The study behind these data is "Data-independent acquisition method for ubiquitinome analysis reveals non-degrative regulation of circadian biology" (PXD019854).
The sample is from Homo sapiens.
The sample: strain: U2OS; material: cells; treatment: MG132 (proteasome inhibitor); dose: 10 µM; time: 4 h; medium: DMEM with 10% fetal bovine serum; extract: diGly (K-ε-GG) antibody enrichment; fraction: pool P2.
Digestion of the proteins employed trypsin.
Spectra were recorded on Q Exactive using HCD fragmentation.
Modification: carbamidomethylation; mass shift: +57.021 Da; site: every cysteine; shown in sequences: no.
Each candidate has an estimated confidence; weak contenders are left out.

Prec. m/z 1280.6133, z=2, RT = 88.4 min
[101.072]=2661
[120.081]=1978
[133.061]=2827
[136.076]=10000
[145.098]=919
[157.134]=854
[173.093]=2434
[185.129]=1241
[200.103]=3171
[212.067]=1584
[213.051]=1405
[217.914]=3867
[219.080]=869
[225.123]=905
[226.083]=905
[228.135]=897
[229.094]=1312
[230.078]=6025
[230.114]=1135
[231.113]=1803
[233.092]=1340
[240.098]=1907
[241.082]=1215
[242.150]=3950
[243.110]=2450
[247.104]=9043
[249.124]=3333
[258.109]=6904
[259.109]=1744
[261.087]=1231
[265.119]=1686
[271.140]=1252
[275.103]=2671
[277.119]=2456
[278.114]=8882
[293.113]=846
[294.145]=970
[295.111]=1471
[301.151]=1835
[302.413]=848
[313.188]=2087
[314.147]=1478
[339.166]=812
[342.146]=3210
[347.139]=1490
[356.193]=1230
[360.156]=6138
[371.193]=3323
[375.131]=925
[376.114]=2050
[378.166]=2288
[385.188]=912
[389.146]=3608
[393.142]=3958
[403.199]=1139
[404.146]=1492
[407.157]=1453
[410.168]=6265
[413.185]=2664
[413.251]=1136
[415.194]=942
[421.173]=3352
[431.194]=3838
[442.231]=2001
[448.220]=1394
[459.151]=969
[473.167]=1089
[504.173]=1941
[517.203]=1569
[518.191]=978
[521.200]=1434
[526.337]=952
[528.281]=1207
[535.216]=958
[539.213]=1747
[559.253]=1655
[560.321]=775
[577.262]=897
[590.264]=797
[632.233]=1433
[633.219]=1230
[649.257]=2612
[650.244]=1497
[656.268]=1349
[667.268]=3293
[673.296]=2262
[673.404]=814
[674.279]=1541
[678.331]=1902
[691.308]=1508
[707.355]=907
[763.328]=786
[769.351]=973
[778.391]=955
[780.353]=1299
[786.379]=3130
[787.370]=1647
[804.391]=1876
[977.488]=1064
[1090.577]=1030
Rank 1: EFTAQNLGK[GG]LFM[Oxidation]AQALQEYNN, 99%
Modifications: a diglycine remnant of ubiquitin on K9 and oxidation on M12
Elemental formula: C112H170N30O37S
Error: +2.2 ppm
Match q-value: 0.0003
Measured neutral mass: 2559.212 Da
What each peak is:
m/z 101.072: immonium Q
m/z 120.081: immonium F
m/z 133.061: y1
m/z 136.076: immonium Y
m/z 145.098: TA-CO internal
m/z 157.134: AL-CO internal
m/z 173.093: TA internal
m/z 185.129: AL internal
m/z 200.103: AQ internal
m/z 219.080: M[Oxidation]A internal
m/z 228.135: NL internal
m/z 229.094: y2-H2O
m/z 230.078: y2-NH3
m/z 230.114: QE-CO internal
m/z 240.098: QE-H2O internal
m/z 242.150: LQ internal
m/z 243.110: QN internal
m/z 247.104: y2
m/z 249.124: a2
m/z 258.109: QE internal
m/z 259.109: b2-H2O
m/z 265.119: EY-CO internal
m/z 271.140: AQA internal
m/z 275.103: EY-H2O internal
m/z 277.119: b2
m/z 278.114: YN internal
m/z 293.113: EY internal
m/z 295.111: FM[Oxidation] internal
m/z 301.151: TAQ internal
m/z 313.188: QAL internal
m/z 314.147: AQN internal
m/z 347.139: M[Oxidation]AQ internal
m/z 356.193: QNL internal
m/z 360.156: b3-H2O
m/z 371.193: LQE internal
m/z 378.166: b3
m/z 389.146: EYN-H2O internal
m/z 393.142: y3-NH3
m/z 407.157: EYN internal
m/z 410.168: y3
m/z 413.251: LGK[GG] internal
m/z 415.194: TAQN internal
m/z 421.173: QEY internal
m/z 431.194: b4-H2O
m/z 442.231: ALQE internal
m/z 448.220: FTAQ internal
m/z 521.200: y4-H2O
m/z 526.337: LGK[GG]L internal
m/z 535.216: QEYN internal
m/z 539.213: y4
m/z 559.253: b5-H2O
m/z 560.321: GK[GG]LF internal
m/z 577.262: b5
m/z 649.257: y5-H2O
m/z 650.244: y5-NH3
m/z 667.268: y5
m/z 673.296: b6-H2O
m/z 674.279: b6-NH3
m/z 691.308: b6
m/z 763.328: y6-NH3
m/z 780.353: y6
m/z 786.379: b7-H2O
m/z 787.370: b7-NH3
m/z 804.391: b7